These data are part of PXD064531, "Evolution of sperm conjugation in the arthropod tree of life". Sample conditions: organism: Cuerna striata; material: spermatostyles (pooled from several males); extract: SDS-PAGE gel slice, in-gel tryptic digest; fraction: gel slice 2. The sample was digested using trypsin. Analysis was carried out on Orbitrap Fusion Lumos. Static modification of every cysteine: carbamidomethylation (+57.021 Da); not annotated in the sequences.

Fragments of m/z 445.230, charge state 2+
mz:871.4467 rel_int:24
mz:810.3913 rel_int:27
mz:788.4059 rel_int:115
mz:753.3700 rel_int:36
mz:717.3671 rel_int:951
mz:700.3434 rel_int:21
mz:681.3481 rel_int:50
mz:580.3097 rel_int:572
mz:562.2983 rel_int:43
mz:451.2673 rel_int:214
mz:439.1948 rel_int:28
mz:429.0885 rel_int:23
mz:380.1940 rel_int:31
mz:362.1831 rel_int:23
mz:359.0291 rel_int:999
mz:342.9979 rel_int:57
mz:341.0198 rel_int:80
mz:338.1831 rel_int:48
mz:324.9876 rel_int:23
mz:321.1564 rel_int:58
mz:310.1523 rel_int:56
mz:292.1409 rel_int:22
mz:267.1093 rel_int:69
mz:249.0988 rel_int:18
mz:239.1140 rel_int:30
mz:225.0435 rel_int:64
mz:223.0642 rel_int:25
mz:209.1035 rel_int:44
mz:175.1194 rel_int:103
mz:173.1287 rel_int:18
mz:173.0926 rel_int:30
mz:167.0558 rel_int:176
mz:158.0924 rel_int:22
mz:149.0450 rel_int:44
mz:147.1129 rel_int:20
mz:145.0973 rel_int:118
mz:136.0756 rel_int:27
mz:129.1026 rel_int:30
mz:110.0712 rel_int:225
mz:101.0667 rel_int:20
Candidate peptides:
- TAHEIYR | almost certain, 99%
Modifications: none
Molecular formula: C39H60N12O12
Theoretical neutral mass: 888.4454 Da
Share of listed intensity explained: 63%
Precursor neutral mass: 888.445 Da
Labelled peaks: 110.07 [imm(H)], 136.08 [imm(Y)], 145.10 [a2], 158.09 [y1-NH3], 173.09 [b2], 175.12 [y1], 209.10 [int. AH], 239.11 [int. HE-CO], 249.10 [int. HE-H2O], 267.11 [int. HE], 292.14 [b3-H2O], 310.15 [b3], 321.16 [y2-NH3], 338.18 [y2], 362.18 [int. HEI-H2O], 380.19 [int. HEI], 439.19 [b4], 451.27 [y3], 562.30 [y4-H2O], 580.31 [y4], 700.34 [y5-NH3], 717.37 [y5], 788.41 [y6]